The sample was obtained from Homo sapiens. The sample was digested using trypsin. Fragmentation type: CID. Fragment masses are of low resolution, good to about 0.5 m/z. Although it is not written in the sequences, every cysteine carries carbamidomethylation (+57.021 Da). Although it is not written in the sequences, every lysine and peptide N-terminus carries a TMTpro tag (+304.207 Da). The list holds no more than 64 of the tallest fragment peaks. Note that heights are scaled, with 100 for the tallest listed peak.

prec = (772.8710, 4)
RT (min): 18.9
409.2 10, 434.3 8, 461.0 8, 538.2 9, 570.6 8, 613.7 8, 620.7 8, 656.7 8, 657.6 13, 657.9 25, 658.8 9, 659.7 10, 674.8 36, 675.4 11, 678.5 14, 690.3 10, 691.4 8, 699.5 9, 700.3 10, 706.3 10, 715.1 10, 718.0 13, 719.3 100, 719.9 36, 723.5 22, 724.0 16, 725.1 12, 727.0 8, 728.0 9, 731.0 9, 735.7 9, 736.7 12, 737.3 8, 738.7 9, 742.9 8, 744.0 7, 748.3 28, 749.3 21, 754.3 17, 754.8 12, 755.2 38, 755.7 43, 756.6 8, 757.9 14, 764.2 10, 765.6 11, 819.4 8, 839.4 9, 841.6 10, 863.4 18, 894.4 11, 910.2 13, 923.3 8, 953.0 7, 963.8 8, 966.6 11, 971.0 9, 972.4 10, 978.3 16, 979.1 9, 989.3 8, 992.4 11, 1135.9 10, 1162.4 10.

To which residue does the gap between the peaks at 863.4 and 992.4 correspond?
They sit 129.0 apart, and that matches glutamate (E) (residue mass 129.0).

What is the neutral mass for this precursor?
The calculation (m/z − 1.00728) × 4 returns 3087.455 Da.

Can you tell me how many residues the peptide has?
Residues: 25.

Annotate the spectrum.
- y(3), 409.2
- b(1), 434.3
- y(13)-H2O++, 719.3
- b(17)+++, 742.9
- y(7), 748.3
- y(14)++, 764.2
- b(5), 819.4
- y(8), 863.4
- y(17)++, 963.8
- y(9), 992.4

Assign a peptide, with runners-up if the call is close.
EEGAQTLEEDRAQTPHEDGGPQPHR (0.99)

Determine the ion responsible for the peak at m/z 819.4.
The m/z 819.4 peak is b(5), meaning the first 5 residues (EEGAQ), charge 1+.